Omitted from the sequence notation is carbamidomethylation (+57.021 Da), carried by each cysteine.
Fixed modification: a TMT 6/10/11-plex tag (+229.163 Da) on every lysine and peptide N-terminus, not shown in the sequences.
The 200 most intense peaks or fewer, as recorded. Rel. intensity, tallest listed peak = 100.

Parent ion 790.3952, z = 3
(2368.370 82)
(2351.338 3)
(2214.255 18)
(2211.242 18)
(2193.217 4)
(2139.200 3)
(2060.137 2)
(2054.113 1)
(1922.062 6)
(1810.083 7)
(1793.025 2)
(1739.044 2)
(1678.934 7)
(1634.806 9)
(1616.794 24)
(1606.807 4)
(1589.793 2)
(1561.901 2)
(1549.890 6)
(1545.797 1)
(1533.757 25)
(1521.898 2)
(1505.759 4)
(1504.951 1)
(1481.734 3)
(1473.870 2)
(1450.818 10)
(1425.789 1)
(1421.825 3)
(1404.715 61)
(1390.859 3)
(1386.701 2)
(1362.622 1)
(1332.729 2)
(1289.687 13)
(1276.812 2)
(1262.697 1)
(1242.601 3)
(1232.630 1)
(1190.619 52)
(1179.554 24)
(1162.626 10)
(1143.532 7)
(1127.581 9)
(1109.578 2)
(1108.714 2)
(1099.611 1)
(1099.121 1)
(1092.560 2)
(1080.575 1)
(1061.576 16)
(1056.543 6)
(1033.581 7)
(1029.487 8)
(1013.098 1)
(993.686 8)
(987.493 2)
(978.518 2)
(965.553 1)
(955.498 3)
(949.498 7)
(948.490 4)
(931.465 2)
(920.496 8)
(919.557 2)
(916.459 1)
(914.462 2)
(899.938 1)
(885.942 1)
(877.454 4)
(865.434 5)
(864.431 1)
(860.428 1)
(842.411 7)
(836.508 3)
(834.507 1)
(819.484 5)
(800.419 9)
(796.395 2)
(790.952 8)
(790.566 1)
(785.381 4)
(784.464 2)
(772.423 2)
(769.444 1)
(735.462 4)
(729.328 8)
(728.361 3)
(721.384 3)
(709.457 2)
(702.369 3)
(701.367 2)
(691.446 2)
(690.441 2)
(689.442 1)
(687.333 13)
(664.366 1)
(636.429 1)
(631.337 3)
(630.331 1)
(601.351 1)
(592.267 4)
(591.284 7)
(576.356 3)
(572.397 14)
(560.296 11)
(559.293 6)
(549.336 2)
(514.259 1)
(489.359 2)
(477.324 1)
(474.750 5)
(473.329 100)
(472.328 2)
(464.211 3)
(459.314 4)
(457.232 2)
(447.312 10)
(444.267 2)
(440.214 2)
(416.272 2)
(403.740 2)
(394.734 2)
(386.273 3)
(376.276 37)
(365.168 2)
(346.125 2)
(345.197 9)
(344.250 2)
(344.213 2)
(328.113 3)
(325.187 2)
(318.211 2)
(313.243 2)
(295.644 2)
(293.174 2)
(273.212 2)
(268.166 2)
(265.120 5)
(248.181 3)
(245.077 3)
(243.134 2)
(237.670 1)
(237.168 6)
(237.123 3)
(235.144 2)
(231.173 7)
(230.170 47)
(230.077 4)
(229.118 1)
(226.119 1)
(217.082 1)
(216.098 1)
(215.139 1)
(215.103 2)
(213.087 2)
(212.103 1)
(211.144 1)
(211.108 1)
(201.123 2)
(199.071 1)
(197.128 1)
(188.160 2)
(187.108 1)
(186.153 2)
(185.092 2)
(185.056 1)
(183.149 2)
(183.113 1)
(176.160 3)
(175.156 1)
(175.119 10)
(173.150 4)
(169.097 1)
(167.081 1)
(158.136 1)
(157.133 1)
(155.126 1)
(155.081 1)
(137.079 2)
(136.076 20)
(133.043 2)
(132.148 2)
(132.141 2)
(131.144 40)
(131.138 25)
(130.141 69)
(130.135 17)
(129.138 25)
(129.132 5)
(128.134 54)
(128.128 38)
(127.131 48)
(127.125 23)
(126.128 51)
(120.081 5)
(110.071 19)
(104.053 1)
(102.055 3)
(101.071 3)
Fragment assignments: y1 (175.119), y4 (464.211), y5 (592.267), y6 (729.328), y6++ (365.168), y7 (842.411), y8 (955.498), y9 (1056.543), y10 (1127.581), y13++ (728.361), y14++ (785.381), b1 (344.213), b4 (687.333), b5 (800.419), b6 (914.462), b7 (1029.487), b8 (1143.532), b9 (1242.601), y10-H2O (1109.578), a5 (772.423), imm(Q) (101.071), imm(M) (104.053), imm(H) (110.071), tag ion (230.170), tag reporter (126.128), tag reporter (127.125), tag reporter (127.131), tag reporter (128.128), tag reporter (128.134), tag reporter (129.132), tag reporter (129.138), tag reporter (130.135), tag reporter (130.141), tag reporter (131.138), tag reporter (131.144), tag reporter isotope (132.141), tag reporter isotope (132.148), tag ion isotope (231.173)
Top hit: NMDPLNDNVATLLHQSSDR
Conf.: probable
Also possible: n/a
Modified residues: only the fixed ones
Molecular formula: C95[13C]4H162N29[15N]O35S
Mass error: -0.3 ppm
Matched intensity: 39%
Cleavages seen: 14 of 18
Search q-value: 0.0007
Protein match: Myosin-10 (MYH10, P35580)
Location: 595-613
Protein's organism: Homo sapiens
Stretches of unproven order: M2-P4, S16-D18

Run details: Organism(s): Homo sapiens. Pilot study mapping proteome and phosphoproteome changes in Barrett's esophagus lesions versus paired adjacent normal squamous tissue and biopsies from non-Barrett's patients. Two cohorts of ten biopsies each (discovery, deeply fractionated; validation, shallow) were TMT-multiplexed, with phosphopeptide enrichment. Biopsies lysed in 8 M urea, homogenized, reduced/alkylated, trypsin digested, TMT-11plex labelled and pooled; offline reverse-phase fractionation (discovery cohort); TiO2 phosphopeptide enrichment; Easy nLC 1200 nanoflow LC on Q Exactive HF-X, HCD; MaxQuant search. Experimental condition: material: esophageal biopsy; multiplexed: Barrett's esophagus, paired adjacent normal and non-Barrett's control biopsies. The proteins had been digested by trypsin. Data were collected on Q Exactive HF-X. Note that fragments of known charge are reported as if singly charged.